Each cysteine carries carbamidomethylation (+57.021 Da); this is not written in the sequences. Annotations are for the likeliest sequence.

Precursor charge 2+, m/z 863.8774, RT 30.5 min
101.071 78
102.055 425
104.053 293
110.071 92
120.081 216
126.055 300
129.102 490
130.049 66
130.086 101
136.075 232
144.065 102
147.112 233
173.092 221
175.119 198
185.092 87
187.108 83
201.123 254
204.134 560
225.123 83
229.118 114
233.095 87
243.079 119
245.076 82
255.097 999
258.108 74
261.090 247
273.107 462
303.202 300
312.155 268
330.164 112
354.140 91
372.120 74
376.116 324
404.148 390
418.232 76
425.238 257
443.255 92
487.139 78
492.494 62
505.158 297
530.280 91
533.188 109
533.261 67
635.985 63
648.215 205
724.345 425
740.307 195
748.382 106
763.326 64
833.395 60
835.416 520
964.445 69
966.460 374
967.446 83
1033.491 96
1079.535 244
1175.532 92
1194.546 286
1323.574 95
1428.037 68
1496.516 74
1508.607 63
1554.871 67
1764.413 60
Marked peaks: 255.097 -> b2-H2O | 204.134 -> y2 | 835.416 -> y8 | 129.102 -> y1-H2O | 273.107 -> b2 | 102.055 -> imm(E) | 404.148 -> b3 | 966.460 -> y9 | 376.116 -> internal MED | 303.202 -> y3 | 505.158 -> internal EMED | 104.053 -> imm(M) | 201.123 -> internal DL-CO | 261.090 -> internal EM | 1079.535 -> y10 | 147.112 -> y1 | 648.215 -> b5 | 243.079 -> internal EM-H2O | 229.118 -> internal DL | 533.188 -> b4 | 748.382 -> y7 | 144.065 -> b1 | 130.086 -> y1-NH3 | 233.095 -> internal EM-CO | 187.108 -> y2-NH3 | 245.076 -> internal ED | 418.232 -> y4 | 533.261 -> y5
Candidate: (+42.01)-TEMEDLMSSKDDVGK
Confidence in the match: 99%
Modified residues: acetylation on the N-terminus; Molecular formula: C69H115N17O30S2; Calculated monoisotopic mass: 1725.7437 Da; Precursor mass error: -2.0 ppm; Bond coverage: 13 of 14; Taxon: Homo sapiens; Measured neutral mass: 1725.740 Da; Order taken from the database: S9-K10

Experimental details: Sample species: Homo sapiens. Cleavage enzyme: trypsin. The fragments were produced by HCD.